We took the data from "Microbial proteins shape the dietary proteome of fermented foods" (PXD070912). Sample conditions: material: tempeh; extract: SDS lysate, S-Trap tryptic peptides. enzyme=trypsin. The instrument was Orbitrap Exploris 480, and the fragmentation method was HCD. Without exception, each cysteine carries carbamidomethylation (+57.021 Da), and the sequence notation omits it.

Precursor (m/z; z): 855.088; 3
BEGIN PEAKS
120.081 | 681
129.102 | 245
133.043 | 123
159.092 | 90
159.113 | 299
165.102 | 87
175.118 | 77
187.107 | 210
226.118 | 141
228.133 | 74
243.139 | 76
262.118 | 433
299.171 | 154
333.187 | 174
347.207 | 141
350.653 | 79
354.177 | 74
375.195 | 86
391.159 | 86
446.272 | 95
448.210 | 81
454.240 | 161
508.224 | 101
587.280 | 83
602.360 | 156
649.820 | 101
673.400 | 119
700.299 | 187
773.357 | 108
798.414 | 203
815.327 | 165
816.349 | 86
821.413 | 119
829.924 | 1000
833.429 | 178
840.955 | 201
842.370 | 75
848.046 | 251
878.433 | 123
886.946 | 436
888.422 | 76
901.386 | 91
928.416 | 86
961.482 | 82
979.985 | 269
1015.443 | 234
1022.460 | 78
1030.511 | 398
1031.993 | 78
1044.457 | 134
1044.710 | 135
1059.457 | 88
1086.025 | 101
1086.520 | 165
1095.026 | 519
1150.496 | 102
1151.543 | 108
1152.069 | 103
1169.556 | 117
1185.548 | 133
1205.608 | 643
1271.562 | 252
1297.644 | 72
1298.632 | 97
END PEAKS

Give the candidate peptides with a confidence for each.
GGFIETWNPNNKPFQCAGVALSR
Chance of being right: 0.98

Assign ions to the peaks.
175.12: y1 +R, 446.27: y4 +ALS, 602.36: y6 +GV, 673.40: y7 +A, 833.43: y8 +C, 961.48: y9 +Q, 1205.61: y11 +PF, 829.92: y15++, 886.95: y16++ +N, 979.99: y17++ +W, 1030.51: y18++ +T, 262.12: b3 +GGF, 821.41: y15-NH3++, 878.43: y16-NH3++, 587.28: b6-H2O, 773.36: b7-H2O, 228.13: internal AGV, 299.17: internal AGVA, 454.24: internal PNNK, 120.08: imm(F), 133.04: imm(C(cam)), 159.09: imm(W)

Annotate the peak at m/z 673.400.
Peak at m/z 673.400, assigned y7: the last 7 residues (AGVALSR), charge 1+.